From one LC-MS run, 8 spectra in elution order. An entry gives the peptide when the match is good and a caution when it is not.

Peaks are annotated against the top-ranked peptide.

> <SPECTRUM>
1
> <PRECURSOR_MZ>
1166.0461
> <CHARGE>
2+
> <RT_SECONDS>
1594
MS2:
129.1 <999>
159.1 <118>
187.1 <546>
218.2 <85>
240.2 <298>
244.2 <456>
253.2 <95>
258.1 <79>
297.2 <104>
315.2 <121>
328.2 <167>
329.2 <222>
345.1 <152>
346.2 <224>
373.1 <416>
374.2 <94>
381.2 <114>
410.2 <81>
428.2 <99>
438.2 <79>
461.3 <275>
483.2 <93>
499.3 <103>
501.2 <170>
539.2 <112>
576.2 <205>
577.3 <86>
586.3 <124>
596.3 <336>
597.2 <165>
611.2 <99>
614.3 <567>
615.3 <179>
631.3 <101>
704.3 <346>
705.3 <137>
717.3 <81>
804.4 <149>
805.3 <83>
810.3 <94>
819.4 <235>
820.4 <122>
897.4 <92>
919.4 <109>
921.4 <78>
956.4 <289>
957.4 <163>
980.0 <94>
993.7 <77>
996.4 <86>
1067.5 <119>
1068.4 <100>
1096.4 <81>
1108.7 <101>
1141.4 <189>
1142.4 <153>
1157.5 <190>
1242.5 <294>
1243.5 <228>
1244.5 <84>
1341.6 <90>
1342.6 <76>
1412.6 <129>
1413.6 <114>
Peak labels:
* 218.2 = y2 +AK
* 346.2 = y3 +Q
* 461.3 = y4 +D
* 576.2 = y5 +D
* 704.3 = y6 +K
* 819.4 = y7 +D
* 956.4 = y8 +H
* 1141.4 = y10 +GQ
* 1242.5 = y11 +T
* 1341.6 = y12 +V
* 1412.6 = y13 +A
* 980.0 = y17 2+
* 1108.7 = y20 2+ +AGE
* 187.1 = b2 +DA
* 244.2 = b3 +G
* 373.1 = b4 +E
* 501.2 = b5 +K
* 614.3 = b6 +L
* 804.4 = b7 +W(+3.99)
* 919.4 = b8 +D
* 993.7 = b18 2+
* 129.1 = y1-H2O
* 328.2 = y3-H2O
* 329.2 = y3-NH3
* 1067.5 = y9-NH3
* 483.2 = b5-H2O
* 596.3 = b6-H2O
* 159.1 = a2
* 345.1 = a4
* 586.3 = a6
* 374.2 = b4 isotope
* 577.3 = y5 isotope
* 615.3 = b6 isotope
* 705.3 = y6 isotope
* 805.3 = b7 isotope
* 820.4 = y7 isotope
* 957.4 = y8 isotope
* 1068.4 = y9-NH3 isotope
* 1142.4 = y10 isotope
* 1243.5 = y11 isotope
* 1342.6 = y12 isotope
* 1413.6 = y13 isotope
First choice: DAGEKLW(+3.99)DAVTGQHDKDDQAK
Est. probability: 90%
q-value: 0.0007
Source protein: Potassium binding protein Kbp (kbp, P0ADE6)
Residues whose order the peaks leave open: G12-Q13, A20-K21

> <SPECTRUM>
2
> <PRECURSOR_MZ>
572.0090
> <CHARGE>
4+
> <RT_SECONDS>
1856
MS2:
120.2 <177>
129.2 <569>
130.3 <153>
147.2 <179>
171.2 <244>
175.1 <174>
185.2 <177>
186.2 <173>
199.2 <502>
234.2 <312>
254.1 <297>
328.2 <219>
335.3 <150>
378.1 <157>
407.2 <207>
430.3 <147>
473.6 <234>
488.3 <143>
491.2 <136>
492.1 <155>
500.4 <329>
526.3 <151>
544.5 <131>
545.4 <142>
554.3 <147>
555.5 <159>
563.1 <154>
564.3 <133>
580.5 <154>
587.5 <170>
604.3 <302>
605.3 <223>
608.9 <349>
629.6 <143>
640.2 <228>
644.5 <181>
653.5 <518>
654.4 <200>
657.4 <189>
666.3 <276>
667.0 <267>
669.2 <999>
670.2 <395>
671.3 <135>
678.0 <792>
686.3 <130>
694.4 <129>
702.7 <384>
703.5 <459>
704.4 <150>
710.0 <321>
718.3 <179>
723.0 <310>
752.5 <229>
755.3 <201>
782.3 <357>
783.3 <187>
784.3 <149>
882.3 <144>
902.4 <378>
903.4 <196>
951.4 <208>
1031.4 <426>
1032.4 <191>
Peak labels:
* 147.2 = y1 +K
* 234.2 = y2 +S
* 686.3 = y5 +DFW(+3.99)
* 951.4 = y7 +HQ
* 653.5 = y10 2+ +C(+57.02)GH
* 702.7 = y11 2+ +V
* 752.5 = y12 2+ +V
* 407.2 = b3 +KYD
* 669.2 = b5 +M(+15.99)D
* 335.3 = b5 2+
* 782.3 = b6 +L
* 129.2 = y1-H2O
* 554.3 = b4 or y4-NH3
* 120.2 = F immonium
* 670.2 = b5 isotope
* 783.3 = b6 isotope
First choice: KYDM(+15.99)DLVVC(+57.02)GHHQDFW(+3.99)SK
Est. probability: 85%
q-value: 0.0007
Source protein: Universal stress protein A (uspA, P0AED2)
Residues whose order the peaks leave open: K1-D3, M4-D5, C9-H11, H12-Q13, D14-W16

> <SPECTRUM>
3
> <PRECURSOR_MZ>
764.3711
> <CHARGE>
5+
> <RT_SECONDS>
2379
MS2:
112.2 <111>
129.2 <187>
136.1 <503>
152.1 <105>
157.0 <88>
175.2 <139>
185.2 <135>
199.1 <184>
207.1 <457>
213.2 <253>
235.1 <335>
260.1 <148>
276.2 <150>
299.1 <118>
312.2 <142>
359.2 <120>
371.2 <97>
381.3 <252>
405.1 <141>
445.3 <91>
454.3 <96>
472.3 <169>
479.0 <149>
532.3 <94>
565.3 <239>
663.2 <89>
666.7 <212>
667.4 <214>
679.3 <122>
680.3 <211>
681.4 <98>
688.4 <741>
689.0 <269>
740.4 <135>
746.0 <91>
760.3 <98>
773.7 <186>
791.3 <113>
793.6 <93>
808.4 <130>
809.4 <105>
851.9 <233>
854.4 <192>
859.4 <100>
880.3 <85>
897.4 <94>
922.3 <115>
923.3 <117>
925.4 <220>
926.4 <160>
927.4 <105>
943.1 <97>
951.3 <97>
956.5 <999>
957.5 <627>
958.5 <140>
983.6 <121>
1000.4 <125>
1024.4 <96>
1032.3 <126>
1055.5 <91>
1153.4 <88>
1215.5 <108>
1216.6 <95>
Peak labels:
* 175.2 = y1 +R
* 276.2 = y2 +T
* 565.3 = y4 +C(+57.02)E
* 680.3 = y5 +N(+0.98)
* 808.4 = y6 +Q
* 923.3 = y7 +D
* 1024.4 = y8 +T
* 1153.4 = y9 +E
* 1000.4 = y17 2+
* 235.1 = b2 +AY
* 859.4 = b16 2+
* 1215.5 = b33 3+
* 663.2 = y5-NH3
* 791.3 = y6-NH3
* 472.3 = b5-H2O
* 207.1 = a2
* 405.1 = y3 or y6 2+
* 136.1 = Y immonium
* 681.4 = y5 isotope
First choice: AYVGVDPVKEPIPVRPTAHYTM(+15.99)GGIETDQN(+0.98)C(+57.02)ETR
Est. probability: 75%
Not ruled out: AYVGVDPVKEPIPVRPTAHYTM(+15.99)GGIETDQ(+0.98)NC(+57.02)ETR (prob. 15%)
Same sequence; the site is what is uncertain.
Source protein: Fumarate reductase flavoprotein subunit (frdA, P00363)

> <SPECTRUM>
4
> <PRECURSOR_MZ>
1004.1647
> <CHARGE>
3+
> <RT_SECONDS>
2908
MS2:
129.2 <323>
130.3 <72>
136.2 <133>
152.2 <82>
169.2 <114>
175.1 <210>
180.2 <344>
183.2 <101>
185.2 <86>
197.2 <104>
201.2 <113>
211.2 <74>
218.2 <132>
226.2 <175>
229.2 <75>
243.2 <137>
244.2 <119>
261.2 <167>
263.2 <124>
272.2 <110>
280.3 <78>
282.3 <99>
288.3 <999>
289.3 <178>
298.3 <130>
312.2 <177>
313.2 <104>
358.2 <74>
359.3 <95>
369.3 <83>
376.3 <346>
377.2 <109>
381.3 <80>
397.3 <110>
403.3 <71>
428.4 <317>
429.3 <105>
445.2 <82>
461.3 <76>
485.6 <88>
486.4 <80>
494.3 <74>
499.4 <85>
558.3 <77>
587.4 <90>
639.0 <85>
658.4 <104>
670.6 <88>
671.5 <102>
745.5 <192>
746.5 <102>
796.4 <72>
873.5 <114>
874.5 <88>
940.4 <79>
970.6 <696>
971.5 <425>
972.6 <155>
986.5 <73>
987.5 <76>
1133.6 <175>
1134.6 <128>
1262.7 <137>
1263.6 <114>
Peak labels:
* 175.1 = y1 +R
* 288.3 = y2 +L
* 403.3 = y3 +D
* 587.4 = y5 +AI
* 658.4 = y6 +A
* 745.5 = y7 +S
* 873.5 = y8 +Q
* 970.6 = y9 +P
* 1133.6 = y10 +Y
* 1262.7 = y11 +E
* 261.2 = b2 +LM(+15.99)
* 376.3 = b3 +D
* 499.4 = y4-NH3
* 243.2 = b2-H2O
* 358.2 = b3-H2O
* 558.3 = b5-H2O
* 671.5 = b6-H2O
* 461.3 = a4
* 136.2 = Y immonium
* 377.2 = b3 isotope
* 971.5 = y9 isotope
* 1134.6 = y10 isotope
First choice: LM(+15.99)DLSINKNW(+31.99)IDKEEYPQSAAIDLR
Est. probability: 80%

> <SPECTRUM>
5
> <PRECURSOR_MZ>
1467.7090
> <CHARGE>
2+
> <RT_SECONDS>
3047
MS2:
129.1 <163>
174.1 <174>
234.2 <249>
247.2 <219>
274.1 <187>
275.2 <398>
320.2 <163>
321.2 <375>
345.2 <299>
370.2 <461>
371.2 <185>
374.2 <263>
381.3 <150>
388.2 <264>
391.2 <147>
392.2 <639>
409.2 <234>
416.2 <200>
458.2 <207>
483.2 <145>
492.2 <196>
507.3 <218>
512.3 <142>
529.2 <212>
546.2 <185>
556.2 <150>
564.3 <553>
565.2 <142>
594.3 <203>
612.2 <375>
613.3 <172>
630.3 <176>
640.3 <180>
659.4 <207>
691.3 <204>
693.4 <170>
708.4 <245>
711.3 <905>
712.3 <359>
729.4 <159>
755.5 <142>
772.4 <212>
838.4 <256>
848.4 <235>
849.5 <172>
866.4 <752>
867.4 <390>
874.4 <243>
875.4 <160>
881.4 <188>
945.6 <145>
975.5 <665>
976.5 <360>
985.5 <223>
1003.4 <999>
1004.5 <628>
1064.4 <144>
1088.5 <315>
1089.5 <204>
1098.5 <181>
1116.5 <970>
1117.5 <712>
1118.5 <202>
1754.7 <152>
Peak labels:
* 234.2 = y2 +SK
* 321.2 = y3 +S
* 392.2 = y4 +A
* 507.3 = y5 +D
* 564.3 = y6 +G
* 711.3 = y7 +F
* 874.4 = y8 +Y
* 1064.4 = y9 +W(+3.99)
* 345.2 = b4
* 458.2 = b5 +I
* 529.2 = b6 +A
* 630.3 = b7 +T
* 729.4 = b8 +V
* 866.4 = b9 +H
* 1003.4 = b10 +H
* 1116.5 = b11 +L
* 129.1 = y1-H2O
* 374.2 = y4-H2O
* 546.2 = y6-H2O
* 693.4 = y7-H2O
* 612.2 = b7-H2O
* 848.4 = b9-H2O
* 985.5 = b10-H2O
* 1098.5 = b11-H2O
* 838.4 = a9
* 975.5 = a10
* 1088.5 = a11
* 565.2 = y6 isotope
* 613.3 = b7-H2O isotope
* 712.3 = y7 isotope
* 867.4 = b9 isotope
* 875.4 = y8 isotope
* 1004.5 = b10 isotope
* 1117.5 = b11 isotope
First choice: ATGDIATVHHLPPTLM(+15.99)AQW(+3.99)YFGDASSK
Est. probability: 80%

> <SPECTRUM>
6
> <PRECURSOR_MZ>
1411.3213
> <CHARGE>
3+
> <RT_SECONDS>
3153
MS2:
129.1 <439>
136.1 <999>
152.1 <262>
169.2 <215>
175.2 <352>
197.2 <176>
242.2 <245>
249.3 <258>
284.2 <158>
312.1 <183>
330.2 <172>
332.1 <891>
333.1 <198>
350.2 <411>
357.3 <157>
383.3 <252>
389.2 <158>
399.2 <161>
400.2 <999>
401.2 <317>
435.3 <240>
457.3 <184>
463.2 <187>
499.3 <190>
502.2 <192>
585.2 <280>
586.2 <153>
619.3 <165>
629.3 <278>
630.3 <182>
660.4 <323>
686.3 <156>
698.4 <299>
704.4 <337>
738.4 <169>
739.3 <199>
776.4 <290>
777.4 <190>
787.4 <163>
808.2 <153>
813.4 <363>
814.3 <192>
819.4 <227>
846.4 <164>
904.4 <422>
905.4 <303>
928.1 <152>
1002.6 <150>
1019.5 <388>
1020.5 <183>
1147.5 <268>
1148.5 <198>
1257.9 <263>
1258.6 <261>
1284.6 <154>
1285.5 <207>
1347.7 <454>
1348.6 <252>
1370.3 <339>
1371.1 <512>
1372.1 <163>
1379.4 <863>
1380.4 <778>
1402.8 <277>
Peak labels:
* 175.2 = y1 +R
* 152.1 = y2 2+ +Q
* 400.2 = y3 +P
* 629.3 = y5 +TQ
* 776.4 = y6 +F
* 904.4 = y7 +Q
* 1019.5 = y8 +D
* 1147.5 = y9 +Q
* 1284.6 = y10 +H
* 1285.5 = y21 2+
* 350.2 = b3 +VSY
* 463.2 = b4 +I
* 704.4 = b6 +KL
* 819.4 = b7 +D
* 332.1 = b3-H2O
* 686.3 = b6-H2O
* 435.3 = a4
* 136.1 = Y immonium
* 401.2 = y3 isotope
* 777.4 = y6 isotope
* 905.4 = y7 isotope
* 1020.5 = y8 isotope
* 1148.5 = y9 isotope
First choice: VSYIKLDAATM(+15.99)QQPVSDADIQSYYDQHQDQFTQPQR picked at isotope +1
Est. probability: 20%
Not ruled out: VSYIKLDAATM(+15.99)QQPVSDADIQSYYDQ(+0.98)HQDQFTQPQR (prob. 15%); VSYIKLDAATM(+15.99)QQPVSDADLQSYYDQ(+0.98)HQDQFTQPQR (prob. 15%); VSYIKLDAATM(+15.99)QQPVSDADIQSYYDQHQ(+0.98)DQFTQPQR (prob. 10%)

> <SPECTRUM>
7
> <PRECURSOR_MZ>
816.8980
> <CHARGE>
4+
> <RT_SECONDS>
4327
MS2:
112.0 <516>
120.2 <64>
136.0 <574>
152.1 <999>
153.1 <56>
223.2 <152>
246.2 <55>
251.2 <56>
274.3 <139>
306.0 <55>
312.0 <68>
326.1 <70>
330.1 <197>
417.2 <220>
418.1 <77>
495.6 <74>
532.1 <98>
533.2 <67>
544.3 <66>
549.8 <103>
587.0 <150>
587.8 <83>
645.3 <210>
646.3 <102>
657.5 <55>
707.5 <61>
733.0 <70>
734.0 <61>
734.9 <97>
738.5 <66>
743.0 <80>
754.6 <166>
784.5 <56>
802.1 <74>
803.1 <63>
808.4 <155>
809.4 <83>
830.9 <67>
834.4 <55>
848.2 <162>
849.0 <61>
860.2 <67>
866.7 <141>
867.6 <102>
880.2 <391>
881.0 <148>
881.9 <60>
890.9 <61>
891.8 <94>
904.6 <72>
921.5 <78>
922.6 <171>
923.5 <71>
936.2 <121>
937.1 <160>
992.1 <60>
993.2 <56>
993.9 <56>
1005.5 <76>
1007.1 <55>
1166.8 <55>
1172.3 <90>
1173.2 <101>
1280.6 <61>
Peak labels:
* 246.2 = y2 +AR
* 417.2 = y4 +GN
* 532.1 = y5 +D
* 645.3 = y6 +L
* 808.4 = y7 +Y
* 921.5 = y8 +L
* 1280.6 = y11 +N(+0.98)DE
* 891.8 = y15 2+
* 657.5 = b10 2+
* 880.2 = b14 2+
* 587.0 = b14 3+
* 936.2 = b15 2+ +I
* 1172.3 = b19 2+
* 120.2 = F immonium
* 136.0 = Y immonium
* 418.1 = y4 isotope
* 646.3 = y6 isotope
* 809.4 = y7 isotope
First choice: RFPLHEM(+15.99)RDDVAFQIIN(+0.98)DELYLDGNAR
Est. probability: 50%
Not ruled out: RFPLHEM(+15.99)R(+0.98)DDVAFQIINDELYLDGNAR (prob. 10%); RFPLHEM(+15.99)RDDVAFQIINDELYLDGNAR picked at isotope +1 (prob. 10%); RFPLHEM(+15.99)RDDVAFQ(+0.98)IINDELYLDGNAR (prob. 5%)

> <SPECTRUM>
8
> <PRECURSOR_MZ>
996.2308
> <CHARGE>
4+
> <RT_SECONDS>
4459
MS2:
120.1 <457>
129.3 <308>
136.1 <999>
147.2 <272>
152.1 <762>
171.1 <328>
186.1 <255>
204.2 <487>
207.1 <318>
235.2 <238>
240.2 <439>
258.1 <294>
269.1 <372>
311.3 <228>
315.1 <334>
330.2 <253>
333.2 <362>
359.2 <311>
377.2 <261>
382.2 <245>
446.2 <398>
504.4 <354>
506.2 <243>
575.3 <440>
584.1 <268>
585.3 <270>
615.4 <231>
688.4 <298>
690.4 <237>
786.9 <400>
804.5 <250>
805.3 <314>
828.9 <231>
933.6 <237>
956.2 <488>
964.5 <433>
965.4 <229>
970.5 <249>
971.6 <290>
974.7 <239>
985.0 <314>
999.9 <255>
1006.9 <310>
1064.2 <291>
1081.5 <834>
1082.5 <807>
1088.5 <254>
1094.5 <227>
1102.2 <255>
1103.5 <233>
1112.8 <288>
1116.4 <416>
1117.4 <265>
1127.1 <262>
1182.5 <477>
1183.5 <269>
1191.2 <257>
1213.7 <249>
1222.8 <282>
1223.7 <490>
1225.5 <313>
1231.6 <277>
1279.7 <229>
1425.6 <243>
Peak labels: -
First choice: no peptide assigned

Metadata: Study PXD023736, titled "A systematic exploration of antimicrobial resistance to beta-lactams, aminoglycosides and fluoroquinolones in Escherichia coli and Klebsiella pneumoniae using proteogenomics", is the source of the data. The sample was obtained from Escherichia coli. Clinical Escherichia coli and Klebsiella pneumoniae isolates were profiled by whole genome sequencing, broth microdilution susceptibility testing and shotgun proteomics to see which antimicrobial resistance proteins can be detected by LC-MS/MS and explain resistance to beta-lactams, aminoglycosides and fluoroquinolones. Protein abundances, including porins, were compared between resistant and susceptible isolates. Sample details: material: cell pellet; medium: Mueller-Hinton II broth; time: overnight culture. Proteins were proteolysed with trypsin. Instrument: Orbitrap Fusion Lumos, HCD. Expect fragment mass errors of up to 0.5 m/z.